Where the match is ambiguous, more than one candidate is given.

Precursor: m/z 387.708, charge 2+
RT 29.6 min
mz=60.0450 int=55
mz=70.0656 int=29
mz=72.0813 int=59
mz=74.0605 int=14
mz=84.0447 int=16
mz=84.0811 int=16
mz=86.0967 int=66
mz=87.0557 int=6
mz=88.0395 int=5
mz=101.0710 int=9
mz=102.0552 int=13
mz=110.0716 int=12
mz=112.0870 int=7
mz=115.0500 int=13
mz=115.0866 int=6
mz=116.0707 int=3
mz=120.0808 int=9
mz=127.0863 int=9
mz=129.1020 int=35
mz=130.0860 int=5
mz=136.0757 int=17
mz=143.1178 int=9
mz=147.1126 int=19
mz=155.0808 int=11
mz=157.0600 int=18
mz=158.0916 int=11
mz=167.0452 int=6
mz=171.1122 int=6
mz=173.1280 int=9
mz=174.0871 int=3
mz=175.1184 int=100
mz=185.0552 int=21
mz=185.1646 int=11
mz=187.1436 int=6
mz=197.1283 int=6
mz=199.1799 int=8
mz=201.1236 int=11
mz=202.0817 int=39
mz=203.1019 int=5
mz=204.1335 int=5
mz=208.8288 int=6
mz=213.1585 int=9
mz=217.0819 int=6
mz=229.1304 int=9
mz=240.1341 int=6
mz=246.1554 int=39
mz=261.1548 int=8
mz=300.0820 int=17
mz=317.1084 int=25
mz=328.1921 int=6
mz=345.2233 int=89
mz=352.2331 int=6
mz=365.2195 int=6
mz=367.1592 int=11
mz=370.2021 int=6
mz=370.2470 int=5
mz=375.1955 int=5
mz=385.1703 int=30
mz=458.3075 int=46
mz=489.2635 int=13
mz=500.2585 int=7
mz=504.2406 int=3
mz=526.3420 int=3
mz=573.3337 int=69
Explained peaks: 60.0450 a1, 72.0813 Imm-V, 86.0967 Imm-L/I, 87.0557 Imm-N, 88.0395 Imm-D, 112.0870 Imm-R-17, 143.1178 int. VA-28, 158.0916 y1-17, 171.1122 int. VA, 174.0871 a2, 175.1184 y1, 185.0552 b2-17, 185.1646 int. LV-28, 202.0817 b2, 213.1585 int. LV, 229.1304 y2-17, 246.1554 y2, 300.0820 b3-17, 317.1084 b3, 345.2233 y3, 458.3075 y4, 573.3337 y5
Best candidate: SNDLVAR 0.98
Calculated mass: 773.4032 Da
Bond coverage: 5 of 6
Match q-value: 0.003
Organism: Amycolatopsis mediterranei
Residues whose order the peaks leave open: S1-N2

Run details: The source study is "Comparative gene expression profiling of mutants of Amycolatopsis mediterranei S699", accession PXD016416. organism=Amycolatopsis mediterranei S699. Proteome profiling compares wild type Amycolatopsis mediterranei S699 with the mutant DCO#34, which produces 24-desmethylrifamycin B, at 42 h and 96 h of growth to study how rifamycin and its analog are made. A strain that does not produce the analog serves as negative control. The sample: material: cells. The digest was prepared with trypsin. Spectrometer: Q Exactive.